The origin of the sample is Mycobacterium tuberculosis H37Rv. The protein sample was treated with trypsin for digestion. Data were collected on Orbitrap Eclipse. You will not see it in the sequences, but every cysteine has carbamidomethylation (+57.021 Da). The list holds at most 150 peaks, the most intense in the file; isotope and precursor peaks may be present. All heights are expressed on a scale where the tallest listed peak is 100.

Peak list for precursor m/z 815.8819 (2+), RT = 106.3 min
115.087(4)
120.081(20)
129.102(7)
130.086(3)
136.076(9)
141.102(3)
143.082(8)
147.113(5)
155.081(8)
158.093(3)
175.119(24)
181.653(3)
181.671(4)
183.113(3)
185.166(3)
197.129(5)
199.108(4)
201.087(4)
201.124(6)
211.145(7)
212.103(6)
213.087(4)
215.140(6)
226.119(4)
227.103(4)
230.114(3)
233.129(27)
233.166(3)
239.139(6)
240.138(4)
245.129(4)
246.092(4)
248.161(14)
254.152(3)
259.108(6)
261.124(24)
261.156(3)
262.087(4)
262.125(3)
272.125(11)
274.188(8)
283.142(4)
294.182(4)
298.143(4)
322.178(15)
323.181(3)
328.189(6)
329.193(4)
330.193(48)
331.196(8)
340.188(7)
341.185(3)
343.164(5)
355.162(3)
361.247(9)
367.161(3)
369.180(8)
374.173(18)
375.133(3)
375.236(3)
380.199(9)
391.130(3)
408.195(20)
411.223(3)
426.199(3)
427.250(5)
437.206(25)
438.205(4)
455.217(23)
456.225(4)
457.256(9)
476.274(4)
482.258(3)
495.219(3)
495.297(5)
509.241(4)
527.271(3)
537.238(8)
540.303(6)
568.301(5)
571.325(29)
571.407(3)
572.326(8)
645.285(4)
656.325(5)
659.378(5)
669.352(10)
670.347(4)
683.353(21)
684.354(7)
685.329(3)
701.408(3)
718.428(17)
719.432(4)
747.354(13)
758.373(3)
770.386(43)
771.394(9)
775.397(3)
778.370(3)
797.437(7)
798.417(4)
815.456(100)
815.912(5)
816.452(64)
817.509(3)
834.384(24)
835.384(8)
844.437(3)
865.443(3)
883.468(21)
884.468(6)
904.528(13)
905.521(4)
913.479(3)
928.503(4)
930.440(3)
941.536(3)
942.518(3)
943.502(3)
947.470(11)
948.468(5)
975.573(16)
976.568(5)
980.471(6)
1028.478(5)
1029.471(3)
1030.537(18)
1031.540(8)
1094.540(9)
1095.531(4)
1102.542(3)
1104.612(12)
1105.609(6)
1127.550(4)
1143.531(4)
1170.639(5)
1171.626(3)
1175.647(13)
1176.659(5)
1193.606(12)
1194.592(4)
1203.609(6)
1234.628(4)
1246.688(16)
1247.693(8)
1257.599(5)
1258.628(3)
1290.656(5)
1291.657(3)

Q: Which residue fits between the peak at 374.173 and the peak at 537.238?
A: gap=163.065; residue=tyrosine (Y); residue mass=163.063

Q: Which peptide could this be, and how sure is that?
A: [Acetyl]-SFPYFISPEQAM[Oxidation]R 0.99

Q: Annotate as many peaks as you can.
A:
  770.386 y7-CH4SO
  175.119 y1
  834.384 y7
  883.468 y8-CH4SO
  683.353 y6-CH4SO
  120.081 immonium F
  1030.537 y9-CH4SO
  374.173 b3
  747.354 y6
  1193.606 y10-CH4SO
  947.470 y8
  771.394 y7-CH4SO 13C
  1094.540 y9
  457.256 y4-CH4SO
  136.076 immonium Y
  1031.540 y9-CH4SO 13C
  537.238 b4
  835.384 y7 13C
  684.354 y6-CH4SO 13C
  259.108 b2-H2O
  884.468 y8-CH4SO 13C
  1257.599 y10
  948.468 y8 13C
  1290.656 y11-CH4SO
  509.241 a4
  329.193 y3-CH4SO
  1291.657 y11-CH4SO 13C
  158.093 y1-NH3
  930.440 y8-NH3

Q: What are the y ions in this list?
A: y1, y6, y7, y8, y9 and y10.

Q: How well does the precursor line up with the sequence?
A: Calculation gives m/z 815.8821, hence an error of -0.3 ppm.

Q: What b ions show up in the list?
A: b3 and b4.